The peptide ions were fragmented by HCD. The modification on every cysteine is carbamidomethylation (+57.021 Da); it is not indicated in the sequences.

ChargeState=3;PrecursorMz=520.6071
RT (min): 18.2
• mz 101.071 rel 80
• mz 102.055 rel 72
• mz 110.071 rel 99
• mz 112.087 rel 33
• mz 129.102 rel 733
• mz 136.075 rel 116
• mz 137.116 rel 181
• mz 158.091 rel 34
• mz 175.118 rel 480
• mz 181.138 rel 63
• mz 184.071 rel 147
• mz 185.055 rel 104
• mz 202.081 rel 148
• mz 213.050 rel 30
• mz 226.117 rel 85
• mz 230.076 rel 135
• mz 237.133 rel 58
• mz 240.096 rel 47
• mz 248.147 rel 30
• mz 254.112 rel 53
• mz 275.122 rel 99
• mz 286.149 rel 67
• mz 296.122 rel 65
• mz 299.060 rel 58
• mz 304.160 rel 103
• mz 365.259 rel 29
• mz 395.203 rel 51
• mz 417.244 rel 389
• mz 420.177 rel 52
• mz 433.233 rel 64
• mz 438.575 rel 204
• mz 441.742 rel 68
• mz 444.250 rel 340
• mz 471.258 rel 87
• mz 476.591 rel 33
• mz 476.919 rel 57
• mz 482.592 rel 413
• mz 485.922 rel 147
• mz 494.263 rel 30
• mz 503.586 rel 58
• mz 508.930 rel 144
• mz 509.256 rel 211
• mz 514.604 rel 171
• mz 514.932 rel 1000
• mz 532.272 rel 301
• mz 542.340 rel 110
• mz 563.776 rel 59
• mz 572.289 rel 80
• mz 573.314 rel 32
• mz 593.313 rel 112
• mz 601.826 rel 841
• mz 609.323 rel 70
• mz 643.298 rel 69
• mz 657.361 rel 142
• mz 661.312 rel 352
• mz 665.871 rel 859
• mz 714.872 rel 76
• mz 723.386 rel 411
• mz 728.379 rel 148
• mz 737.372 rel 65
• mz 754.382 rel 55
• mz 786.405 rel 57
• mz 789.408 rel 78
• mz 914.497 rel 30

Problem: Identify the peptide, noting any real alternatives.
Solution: NDKGRLSKEDIER
Confidence in the match: 99%
Next best: none in contention

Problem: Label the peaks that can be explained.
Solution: 102.06 is Imm-E; 112.09 is Imm-R-NH3; 158.09 is y1-NH3; 175.12 is y1; 202.08 is a2; 213.05 is b2-NH3; 230.08 is b2; 286.15 is b5++; 304.16 is y2; 395.20 is y6++; 417.24 is y3; 441.74 is b8-NH3++; 444.25 is y11+++; 482.59 is y12+++; 514.60 is precursor-H2O+++; 514.93 is precursor-NH3+++; 532.27 is y4; 563.78 is b10-NH3++; 572.29 is b10++; 573.31 is y9++; 593.31 is y10-NH3++; 601.83 is y10++; 643.30 is y5-H2O; 657.36 is y11-NH3++; 661.31 is y5; 665.87 is y11++; 714.87 is y12-NH3++; 723.39 is y12++; 754.38 is b7-NH3; 789.41 is y6